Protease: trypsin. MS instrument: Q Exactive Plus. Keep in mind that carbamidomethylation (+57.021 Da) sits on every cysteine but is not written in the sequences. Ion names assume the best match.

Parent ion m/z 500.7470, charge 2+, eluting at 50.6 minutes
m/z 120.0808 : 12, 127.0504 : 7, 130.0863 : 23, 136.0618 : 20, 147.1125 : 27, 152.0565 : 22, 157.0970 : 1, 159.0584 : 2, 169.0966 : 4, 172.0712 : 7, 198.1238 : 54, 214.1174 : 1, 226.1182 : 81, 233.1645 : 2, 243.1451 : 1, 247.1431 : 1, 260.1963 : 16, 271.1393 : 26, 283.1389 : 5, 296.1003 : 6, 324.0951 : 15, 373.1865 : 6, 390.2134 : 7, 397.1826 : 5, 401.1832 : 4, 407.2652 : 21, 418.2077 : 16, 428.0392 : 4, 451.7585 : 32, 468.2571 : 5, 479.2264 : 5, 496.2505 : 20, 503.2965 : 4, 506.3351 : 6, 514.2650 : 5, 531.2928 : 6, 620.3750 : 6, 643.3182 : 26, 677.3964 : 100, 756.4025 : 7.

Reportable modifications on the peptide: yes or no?
Yes. Present: phosphorylation on S1.

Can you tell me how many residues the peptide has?
It has 9 residues.

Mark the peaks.
677.40 y6
226.12 b3-H3PO4
451.76 parent-H3PO4++
147.11 y1
271.14 VGN internal
643.32 b7-H3PO4
130.09 y1-NH3
407.27 y3
496.25 b6-H3PO4
418.21 GNVF internal
260.20 y2
324.10 b3
120.08 F immonium
127.05 b2-H3PO4
756.40 b8-H3PO4
172.07 GN internal
620.38 y5
296.10 a3
506.34 y4
397.18 b5-H3PO4
283.14 b4-H3PO4
214.12 NV internal
157.10 GV internal
247.14 VF internal

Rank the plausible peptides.
S[+79.9663]GVGNVFIK [high]